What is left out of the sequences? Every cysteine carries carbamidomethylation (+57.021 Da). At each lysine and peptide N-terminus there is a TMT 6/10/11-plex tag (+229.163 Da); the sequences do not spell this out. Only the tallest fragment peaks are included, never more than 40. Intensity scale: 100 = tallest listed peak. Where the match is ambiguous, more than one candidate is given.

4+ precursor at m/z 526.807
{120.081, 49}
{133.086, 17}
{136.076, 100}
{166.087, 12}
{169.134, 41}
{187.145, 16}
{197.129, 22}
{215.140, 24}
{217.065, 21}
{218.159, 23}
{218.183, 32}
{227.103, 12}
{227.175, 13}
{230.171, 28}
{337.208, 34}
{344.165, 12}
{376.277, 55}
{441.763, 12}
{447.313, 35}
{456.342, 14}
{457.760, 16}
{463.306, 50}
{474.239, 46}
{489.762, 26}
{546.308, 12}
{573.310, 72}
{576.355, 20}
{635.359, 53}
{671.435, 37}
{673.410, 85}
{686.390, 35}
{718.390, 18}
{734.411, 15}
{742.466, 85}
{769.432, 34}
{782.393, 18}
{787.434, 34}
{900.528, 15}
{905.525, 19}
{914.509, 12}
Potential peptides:
1) EDVLTLLLPVM[Oxidation]GDSK (firm)
Formula: C88[13C]8H164N18[15N]2O29S | Theoretical neutral mass: 2103.1903 Da | Explained intensity: 40% | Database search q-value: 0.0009 | Taxon: Rattus norvegicus
Identified fragments:
376.277 y1
463.306 y2
635.359 y4
782.393 y5
489.762 y7 2+
546.308 y8 2+
474.239 b2
573.310 b3
686.390 b4
787.434 b5
900.528 b6
457.760 y7-CH4SO 2+
769.432 b5-H2O
344.165 int PVM[Oxidation]
230.171 cleaved tag
Further peaks fit a co-eluting peptide: IISQAYPEAK [z=3] - y2 447.313, b2 456.342, y3 576.355, b4 671.435, y4 673.410, b5 742.466

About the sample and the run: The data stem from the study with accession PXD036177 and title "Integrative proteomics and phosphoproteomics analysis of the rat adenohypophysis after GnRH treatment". organism=Rattus norvegicus. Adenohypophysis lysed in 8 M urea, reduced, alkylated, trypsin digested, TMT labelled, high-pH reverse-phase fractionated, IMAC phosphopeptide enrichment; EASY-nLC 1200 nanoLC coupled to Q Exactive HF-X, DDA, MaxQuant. Recorded for this sample: material: adenohypophysis; multiplexed conditions: negative control and GnRH (gonadorelin) treated. Proteolysis was carried out with trypsin. The spectra were recorded with HCD fragmentation.